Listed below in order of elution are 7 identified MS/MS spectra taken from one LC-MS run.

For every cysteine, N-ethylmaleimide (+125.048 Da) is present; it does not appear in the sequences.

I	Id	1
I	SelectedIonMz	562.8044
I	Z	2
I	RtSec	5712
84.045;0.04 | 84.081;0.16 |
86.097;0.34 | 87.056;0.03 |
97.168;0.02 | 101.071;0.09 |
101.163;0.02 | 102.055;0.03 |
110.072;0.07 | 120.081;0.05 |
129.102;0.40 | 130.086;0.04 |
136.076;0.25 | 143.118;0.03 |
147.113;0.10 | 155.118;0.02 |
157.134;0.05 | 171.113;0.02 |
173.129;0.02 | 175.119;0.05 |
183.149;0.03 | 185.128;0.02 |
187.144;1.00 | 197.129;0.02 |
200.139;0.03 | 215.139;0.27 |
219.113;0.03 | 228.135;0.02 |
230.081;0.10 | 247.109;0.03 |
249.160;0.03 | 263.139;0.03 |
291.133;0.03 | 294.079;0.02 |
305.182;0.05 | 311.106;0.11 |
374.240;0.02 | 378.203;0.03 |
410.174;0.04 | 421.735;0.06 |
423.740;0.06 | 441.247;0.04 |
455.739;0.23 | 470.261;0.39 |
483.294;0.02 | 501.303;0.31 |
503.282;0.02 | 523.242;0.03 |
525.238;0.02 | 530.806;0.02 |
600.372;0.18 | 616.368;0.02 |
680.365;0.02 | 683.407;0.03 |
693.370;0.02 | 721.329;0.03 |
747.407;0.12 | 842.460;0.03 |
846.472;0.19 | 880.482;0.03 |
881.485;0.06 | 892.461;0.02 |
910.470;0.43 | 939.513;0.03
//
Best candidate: TIYM(ox)VPVGTK
Estimated probability: 99%
Peak assignments: 84.08 (imm(K-NH3)); 86.10 (imm(L/I)); 129.10 (y1-H2O+); 130.09 (y1-NH3+); 136.08 (imm(Y)); 147.11 (y1+); 187.14 (a2+); 197.13 (b2-H2O+); 215.14 (b2+); 305.18 (y3+); 311.11 (YM(ox) internal); 378.20 (b3+); 410.17 (YM(ox)V internal); 423.74 (y8-CH4SO++); 455.74 (y8++); 483.29 (y5-H2O+); 501.30 (y5+); 525.24 (b4+); 530.81 (parent-CH4SO++); 600.37 (y6+); 683.41 (y7-CH4SO+); 747.41 (y7+); 846.47 (y8-CH4SO+); 892.46 (y8-H2O+); 910.47 (y8+)

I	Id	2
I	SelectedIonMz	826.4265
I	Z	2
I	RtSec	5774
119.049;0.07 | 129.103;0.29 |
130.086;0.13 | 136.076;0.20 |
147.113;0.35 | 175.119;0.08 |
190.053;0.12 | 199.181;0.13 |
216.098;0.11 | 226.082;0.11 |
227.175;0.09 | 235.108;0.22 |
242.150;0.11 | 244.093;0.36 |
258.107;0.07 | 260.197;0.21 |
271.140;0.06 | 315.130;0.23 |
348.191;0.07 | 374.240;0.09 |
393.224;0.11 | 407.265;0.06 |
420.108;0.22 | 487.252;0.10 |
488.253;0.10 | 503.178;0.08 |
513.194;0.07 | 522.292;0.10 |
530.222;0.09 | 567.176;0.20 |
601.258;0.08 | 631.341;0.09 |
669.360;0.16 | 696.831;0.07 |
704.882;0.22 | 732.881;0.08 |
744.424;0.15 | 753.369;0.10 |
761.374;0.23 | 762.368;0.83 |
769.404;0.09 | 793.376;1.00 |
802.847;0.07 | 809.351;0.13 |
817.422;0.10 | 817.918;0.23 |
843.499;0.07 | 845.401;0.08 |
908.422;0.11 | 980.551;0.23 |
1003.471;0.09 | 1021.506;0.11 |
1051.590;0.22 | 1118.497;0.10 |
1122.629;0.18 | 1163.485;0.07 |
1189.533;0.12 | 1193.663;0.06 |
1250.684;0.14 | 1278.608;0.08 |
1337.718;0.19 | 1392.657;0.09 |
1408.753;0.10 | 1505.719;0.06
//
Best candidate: NEASGAAAHVIQENIK
Estimated probability: 99%
Peak assignments: 129.10 (y1-H2O+); 130.09 (y1-NH3+); 147.11 (y1+); 216.10 (a2+); 226.08 (b2-H2O+); 242.15 (IQ internal); 244.09 (b2+); 258.11 (QE internal); 260.20 (y2+); 271.14 (GAAA internal); 315.13 (b3+); 374.24 (y3+); 513.19 (b6-NH3+); 530.22 (b6+); 601.26 (b7+); 631.34 (y5+); 669.36 (y13++); 696.83 (b14++); 704.88 (y14++); 744.42 (y6+); 753.37 (b15++); 769.40 (y15++); 809.35 (b9+); 817.42 (parent-H2O++); 817.92 (parent-NH3++); 843.50 (y7+); 908.42 (b10+); 980.55 (y8+); 1021.51 (b11+); 1051.59 (y9+); 1122.63 (y10+); 1193.66 (y11+); 1250.68 (y12+); 1278.61 (b13+); 1337.72 (y13+); 1392.66 (b14+); 1408.75 (y14+)

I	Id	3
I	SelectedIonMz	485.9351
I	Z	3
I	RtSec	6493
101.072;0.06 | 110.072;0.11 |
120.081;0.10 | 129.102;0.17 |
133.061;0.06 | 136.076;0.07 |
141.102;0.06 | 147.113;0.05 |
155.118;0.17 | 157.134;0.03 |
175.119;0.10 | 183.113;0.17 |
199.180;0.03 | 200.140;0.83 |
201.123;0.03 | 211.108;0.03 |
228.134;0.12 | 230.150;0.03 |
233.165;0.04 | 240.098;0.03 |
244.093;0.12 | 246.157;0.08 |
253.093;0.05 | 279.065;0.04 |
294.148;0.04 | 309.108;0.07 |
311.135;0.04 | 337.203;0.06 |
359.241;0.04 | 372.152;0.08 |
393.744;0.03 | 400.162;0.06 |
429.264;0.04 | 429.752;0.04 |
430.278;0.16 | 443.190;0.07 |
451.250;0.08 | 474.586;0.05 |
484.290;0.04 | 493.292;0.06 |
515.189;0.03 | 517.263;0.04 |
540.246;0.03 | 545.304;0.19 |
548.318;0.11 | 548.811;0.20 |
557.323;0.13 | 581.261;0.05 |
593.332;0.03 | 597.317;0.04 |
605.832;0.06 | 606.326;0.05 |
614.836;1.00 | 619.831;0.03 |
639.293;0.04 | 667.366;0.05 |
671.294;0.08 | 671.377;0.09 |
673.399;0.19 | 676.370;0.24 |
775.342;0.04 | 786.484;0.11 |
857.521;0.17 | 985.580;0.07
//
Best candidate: NIDQQAIKDAIAR
Estimated probability: 99%
Peak assignments: 101.07 (imm(Q)); 175.12 (y1+); 200.14 (a2+); 211.11 (b2-NH3+); 228.13 (b2+); 244.09 (DQ internal); 246.16 (y2+); 337.20 (y6++); 359.24 (y3+); 372.15 (DQQ internal); 393.74 (y7++); 429.26 (y8++); 430.28 (y4+); 443.19 (DQQA internal); 484.29 (y9-H2O++); 493.29 (y9++); 545.30 (y5+); 548.32 (y10-H2O++); 548.81 (y10-NH3++); 557.32 (y10++); 597.32 (b11-NH3++); 606.33 (y11-NH3++); 614.84 (y11++); 671.38 (y12++); 673.40 (y6+); 786.48 (y7+); 857.52 (y8+); 985.58 (y9+)

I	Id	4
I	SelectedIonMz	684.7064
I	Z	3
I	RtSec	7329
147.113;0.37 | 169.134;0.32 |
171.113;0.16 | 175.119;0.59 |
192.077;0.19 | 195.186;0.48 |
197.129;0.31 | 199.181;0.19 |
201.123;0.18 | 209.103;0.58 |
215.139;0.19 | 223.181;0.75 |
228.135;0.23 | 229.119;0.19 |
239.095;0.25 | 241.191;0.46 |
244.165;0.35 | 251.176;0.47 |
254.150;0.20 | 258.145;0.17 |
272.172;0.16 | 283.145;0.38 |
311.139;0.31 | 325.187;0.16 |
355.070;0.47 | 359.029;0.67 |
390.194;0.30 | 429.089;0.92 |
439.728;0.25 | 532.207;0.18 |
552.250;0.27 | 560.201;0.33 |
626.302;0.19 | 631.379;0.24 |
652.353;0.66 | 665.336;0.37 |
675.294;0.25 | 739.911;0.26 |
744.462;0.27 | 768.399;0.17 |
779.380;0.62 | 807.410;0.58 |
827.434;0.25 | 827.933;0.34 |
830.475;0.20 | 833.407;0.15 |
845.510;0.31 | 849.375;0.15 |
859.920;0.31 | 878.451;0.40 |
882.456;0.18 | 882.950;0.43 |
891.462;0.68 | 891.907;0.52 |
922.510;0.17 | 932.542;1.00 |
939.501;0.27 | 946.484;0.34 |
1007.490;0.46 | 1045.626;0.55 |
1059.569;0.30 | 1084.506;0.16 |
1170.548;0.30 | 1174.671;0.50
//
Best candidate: AHNTQLNVELSTLNEKIK
Estimated probability: 99%
Peak assignments: 147.11 (y1+); 209.10 (b2+); 390.19 (b7++); 439.73 (b8++); 552.25 (b5+); 631.38 (y5+); 665.34 (b6+); 744.46 (y6+); 768.40 (b14++); 779.38 (b7+); 845.51 (y7+); 878.45 (b8+); 922.51 (y16++); 932.54 (y8+); 1007.49 (b9+); 1045.63 (y9+); 1174.67 (y10+)

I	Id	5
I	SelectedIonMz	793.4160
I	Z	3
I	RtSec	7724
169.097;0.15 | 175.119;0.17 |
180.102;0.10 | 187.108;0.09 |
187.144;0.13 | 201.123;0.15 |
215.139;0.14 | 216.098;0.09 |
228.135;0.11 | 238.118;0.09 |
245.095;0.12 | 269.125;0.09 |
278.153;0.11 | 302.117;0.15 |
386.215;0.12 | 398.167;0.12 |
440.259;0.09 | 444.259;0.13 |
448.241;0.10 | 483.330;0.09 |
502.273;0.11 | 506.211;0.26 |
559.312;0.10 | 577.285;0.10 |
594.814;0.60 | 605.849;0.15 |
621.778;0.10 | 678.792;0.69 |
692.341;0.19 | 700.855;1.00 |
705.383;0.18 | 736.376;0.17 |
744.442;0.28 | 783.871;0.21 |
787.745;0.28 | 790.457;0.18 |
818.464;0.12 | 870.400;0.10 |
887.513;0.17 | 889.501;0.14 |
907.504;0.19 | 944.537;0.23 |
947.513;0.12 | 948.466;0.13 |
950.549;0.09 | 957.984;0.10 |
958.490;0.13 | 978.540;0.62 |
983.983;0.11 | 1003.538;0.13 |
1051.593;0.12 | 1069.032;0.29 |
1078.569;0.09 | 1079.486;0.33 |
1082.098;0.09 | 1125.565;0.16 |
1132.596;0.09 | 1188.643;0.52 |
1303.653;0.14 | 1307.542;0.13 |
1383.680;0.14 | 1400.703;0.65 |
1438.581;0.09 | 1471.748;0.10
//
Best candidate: KIGLAFNYAPGNENALKETAEK
Estimated probability: 99%
Peak assignments: 169.10 (AP internal); 269.13 (PGN internal); 398.17 (PGNE internal); 448.24 (y4+); 483.33 (b5+); 502.27 (y9++); 577.29 (y5+); 692.34 (y13-NH3++); 700.86 (y13++); 705.38 (y6+); 736.38 (y14++); 744.44 (b7+); 787.75 (parent-NH3+++); 818.46 (y7+); 889.50 (y8+); 907.50 (b8+); 948.47 (y17++); 950.55 (a9+); 978.54 (b9+); 983.98 (y18++); 1003.54 (y9+); 1069.03 (y20++); 1125.57 (y21++); 1303.65 (y12+); 1383.68 (y13-NH3+); 1400.70 (y13+); 1471.75 (y14+)
Probably co-isolated: HPPPAGPPPVIGAPM(ox)GPPPPLPNR, charge 3, m/z 792.76; its peaks: 175.12 (y1+); 386.22 (y3+); 790.46 (y7+); 887.51 (y8+); 944.54 (y9+); 947.51 (b10+)

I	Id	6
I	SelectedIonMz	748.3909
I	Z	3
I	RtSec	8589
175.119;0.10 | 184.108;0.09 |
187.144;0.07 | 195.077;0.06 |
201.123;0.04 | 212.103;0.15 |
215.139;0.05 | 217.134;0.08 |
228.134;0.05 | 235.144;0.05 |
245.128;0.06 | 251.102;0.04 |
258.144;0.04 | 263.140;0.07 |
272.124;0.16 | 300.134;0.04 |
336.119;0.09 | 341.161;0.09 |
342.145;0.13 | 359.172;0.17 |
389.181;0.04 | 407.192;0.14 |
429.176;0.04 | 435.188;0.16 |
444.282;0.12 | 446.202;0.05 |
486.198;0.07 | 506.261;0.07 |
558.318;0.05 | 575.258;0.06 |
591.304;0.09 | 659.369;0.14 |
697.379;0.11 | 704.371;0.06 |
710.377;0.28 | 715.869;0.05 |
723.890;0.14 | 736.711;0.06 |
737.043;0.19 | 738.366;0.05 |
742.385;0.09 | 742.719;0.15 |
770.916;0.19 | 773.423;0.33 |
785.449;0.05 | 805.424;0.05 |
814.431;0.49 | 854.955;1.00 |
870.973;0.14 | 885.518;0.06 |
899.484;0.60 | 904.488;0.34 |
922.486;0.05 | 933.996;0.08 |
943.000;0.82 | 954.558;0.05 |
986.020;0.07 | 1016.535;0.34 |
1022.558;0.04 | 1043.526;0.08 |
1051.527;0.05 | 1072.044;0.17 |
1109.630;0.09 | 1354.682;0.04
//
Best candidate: NPFSGLSFNTRPSLGHSPSIK
Estimated probability: 90%
Peak assignments: 184.11 (a2+); 195.08 (b2-NH3+); 201.12 (LS internal); 212.10 (b2+); 217.13 (PF-CO internal); 245.13 (PF internal); 258.14 (SGL internal); 272.12 (SPS internal); 341.16 (b3-H2O+); 342.15 (b3-NH3+); 359.17 (b3+); 389.18 (PFSG internal); 429.18 (b4-NH3+); 444.28 (y4+); 446.20 (b4+); 486.20 (b5-NH3+); 697.38 (y13++); 710.38 (y20+++); 742.39 (parent-H2O+++); 742.72 (parent-NH3+++); 770.92 (y14++); 805.42 (y15-H2O++); 814.43 (y15++); 870.97 (y16++); 899.48 (y17++); 934.00 (y18-H2O++); 943.00 (y18++); 1016.54 (y19++); 1022.56 (y10+)

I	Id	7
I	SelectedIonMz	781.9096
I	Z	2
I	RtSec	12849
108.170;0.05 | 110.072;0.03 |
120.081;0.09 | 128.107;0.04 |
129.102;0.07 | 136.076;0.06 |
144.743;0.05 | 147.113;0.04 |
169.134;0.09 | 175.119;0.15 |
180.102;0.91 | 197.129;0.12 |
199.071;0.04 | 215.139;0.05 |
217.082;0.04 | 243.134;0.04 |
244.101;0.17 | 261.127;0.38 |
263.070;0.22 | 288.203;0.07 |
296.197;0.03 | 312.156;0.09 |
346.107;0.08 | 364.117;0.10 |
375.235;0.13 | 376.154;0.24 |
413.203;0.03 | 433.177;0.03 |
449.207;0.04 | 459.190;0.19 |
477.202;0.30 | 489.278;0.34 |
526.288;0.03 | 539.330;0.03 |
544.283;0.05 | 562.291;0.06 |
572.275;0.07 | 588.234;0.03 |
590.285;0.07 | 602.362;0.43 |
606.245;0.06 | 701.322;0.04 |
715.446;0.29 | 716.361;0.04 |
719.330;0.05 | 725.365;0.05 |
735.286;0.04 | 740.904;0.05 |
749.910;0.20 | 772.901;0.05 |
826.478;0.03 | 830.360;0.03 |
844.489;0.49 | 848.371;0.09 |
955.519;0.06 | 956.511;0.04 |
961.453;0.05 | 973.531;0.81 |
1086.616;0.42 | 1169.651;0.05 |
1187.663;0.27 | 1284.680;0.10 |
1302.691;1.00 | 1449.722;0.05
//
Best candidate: IM(ox)DTLEEIINSLR
Estimated probability: 99%
Peak assignments: 175.12 (y1+); 197.13 (b2-CH4SO+); 199.07 (DT-H2O internal); 215.14 (TL internal); 217.08 (DT internal); 243.13 (LE internal); 261.13 (b2+); 263.07 (M(ox)D internal); 288.20 (y2+); 312.16 (b3-CH4SO+); 346.11 (M(ox)DT-H2O internal); 364.12 (M(ox)DT internal); 375.24 (y3+); 376.15 (b3+); 413.20 (b4-CH4SO+); 449.21 (a4+); 459.19 (b4-H2O+); 477.20 (b4+); 489.28 (y4+); 526.29 (b5-CH4SO+); 562.29 (a5+); 572.28 (b5-H2O+); 590.29 (b5+); 602.36 (y5+); 701.32 (b6-H2O+); 715.45 (y6+); 716.36 (y12-H2O++); 719.33 (b6+); 725.37 (y12++); 749.91 (parent-CH4SO++); 772.90 (parent-H2O++); 826.48 (y7-H2O+); 830.36 (b7-H2O+); 844.49 (y7+); 848.37 (b7+); 955.52 (y8-H2O+); 956.51 (y8-NH3+); 961.45 (b8+); 973.53 (y8+); 1086.62 (y9+); 1169.65 (y10-H2O+); 1187.66 (y10+); 1284.68 (y11-H2O+); 1302.69 (y11+); 1449.72 (y12+)

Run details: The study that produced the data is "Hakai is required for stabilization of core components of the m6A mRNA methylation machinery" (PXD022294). The specimen is from Drosophila melanogaster. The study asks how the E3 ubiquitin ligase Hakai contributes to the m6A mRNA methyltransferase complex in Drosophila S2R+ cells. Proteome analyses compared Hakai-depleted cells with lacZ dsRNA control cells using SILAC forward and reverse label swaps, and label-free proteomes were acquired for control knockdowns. Sample details: strain: S2R+; material: cells; genotype: control knockdown (lacZ dsRNA). Digestion protease: trypsin. Setup: Q Exactive Plus, HCD.